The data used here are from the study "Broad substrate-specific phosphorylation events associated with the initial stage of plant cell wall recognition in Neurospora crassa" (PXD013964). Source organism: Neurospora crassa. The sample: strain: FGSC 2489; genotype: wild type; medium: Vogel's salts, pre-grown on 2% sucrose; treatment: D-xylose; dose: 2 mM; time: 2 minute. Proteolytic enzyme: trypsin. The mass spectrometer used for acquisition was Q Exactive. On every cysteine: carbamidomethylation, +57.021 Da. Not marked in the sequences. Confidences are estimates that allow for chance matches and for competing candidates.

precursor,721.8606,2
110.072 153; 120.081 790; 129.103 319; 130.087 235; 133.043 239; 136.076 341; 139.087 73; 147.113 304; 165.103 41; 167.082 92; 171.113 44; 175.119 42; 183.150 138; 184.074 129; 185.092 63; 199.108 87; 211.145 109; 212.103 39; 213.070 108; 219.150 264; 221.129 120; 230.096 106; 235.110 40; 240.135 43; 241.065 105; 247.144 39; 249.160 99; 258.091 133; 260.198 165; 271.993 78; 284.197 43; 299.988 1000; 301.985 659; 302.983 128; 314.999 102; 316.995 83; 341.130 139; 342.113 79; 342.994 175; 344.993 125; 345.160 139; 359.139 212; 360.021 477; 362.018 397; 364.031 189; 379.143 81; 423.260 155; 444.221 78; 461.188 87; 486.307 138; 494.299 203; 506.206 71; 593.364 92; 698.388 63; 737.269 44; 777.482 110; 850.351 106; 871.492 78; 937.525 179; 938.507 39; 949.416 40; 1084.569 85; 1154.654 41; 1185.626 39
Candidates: {"CPTFCALVAYIK": "99%"}
Molecular formula: C66H103N15O17S2; Theoretical neutral mass: 1441.7098 Da; Mass error: -2.2 ppm; Cleavages seen: 10 of 11; Taxon: Neurospora crassa; Measured neutral mass: 1441.707 Da
Peak assignments: 120.081 immonium F | 136.076 immonium Y | 129.103 y1-H2O | 147.113 y1 | 133.043 a1 | 130.087 y1-NH3 | 359.139 b3 | 494.299 y4 | 937.525 y8 | 260.198 y2 | 423.260 y3 | 345.160 int. CAL | 341.130 b3-H2O | 258.091 b2 | 777.482 y7 | 230.096 a2 | 850.351 b7 | 593.364 y5 | 1084.569 y9 | 379.143 int. FCA | 506.206 b4 | 737.269 b6 | 284.197 int. ALV | 949.416 b8 | 1185.626 y10